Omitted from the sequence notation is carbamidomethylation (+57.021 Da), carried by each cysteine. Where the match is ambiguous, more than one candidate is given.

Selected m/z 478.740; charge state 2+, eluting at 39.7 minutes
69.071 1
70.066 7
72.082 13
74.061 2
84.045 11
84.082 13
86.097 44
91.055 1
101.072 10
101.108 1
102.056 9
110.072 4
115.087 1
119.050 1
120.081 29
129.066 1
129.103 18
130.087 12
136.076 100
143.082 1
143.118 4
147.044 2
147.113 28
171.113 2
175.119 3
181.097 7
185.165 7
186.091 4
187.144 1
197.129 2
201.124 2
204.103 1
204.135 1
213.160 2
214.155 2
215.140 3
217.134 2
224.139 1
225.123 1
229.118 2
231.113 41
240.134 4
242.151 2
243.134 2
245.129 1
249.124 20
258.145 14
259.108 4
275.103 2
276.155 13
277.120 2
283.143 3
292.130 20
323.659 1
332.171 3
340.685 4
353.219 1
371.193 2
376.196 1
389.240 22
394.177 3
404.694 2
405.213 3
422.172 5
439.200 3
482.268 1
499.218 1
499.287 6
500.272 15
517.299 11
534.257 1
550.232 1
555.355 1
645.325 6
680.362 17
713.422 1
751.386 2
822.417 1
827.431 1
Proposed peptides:
#1 EFYQLEK - 99%
Calculated monoisotopic mass: 955.4651 Da
Intensity explained: 75%
Species: Paracoccus denitrificans
Residues whose order the peaks leave open: none
Labelled peaks: 84.045 = immonium E-H2O; 84.082 = immonium K-NH3; 86.097 = immonium L/I; 101.072 = immonium Q; 101.108 = immonium K; 102.056 = a1; 120.081 = immonium F; 129.103 = y1-H2O; 130.087 = y1-NH3; 136.076 = immonium Y; 147.113 = y1; 214.155 = internal-QL-CO; 215.140 = internal-LE-CO; 225.123 = internal-LE-H2O; 242.151 = internal-QL; 243.134 = internal-LE; 249.124 = a2; 258.145 = y2-H2O; 259.108 = b2-H2O; 276.155 = y2; 277.120 = b2; 292.130 = internal-YQ; 332.171 = y5-NH3 2+; 340.685 = y5 2+; 371.193 = internal-QLE; 389.240 = y3; 405.213 = y6-H2O 2+; 422.172 = b3-H2O; 439.200 = internal-FYQ; 499.287 = y4-H2O; 500.272 = y4-NH3; 517.299 = y4; 534.257 = internal-YQLE; 550.232 = b4-H2O; 680.362 = y5; 827.431 = y6

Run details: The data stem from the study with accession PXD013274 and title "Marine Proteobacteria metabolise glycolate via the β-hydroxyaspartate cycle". Organism(s): Paracoccus denitrificans PD1222. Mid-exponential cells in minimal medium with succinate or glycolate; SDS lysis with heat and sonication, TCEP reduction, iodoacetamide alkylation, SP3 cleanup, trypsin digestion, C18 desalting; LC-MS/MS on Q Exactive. The enzyme used for digestion was trypsin. Recorded on Q Exactive.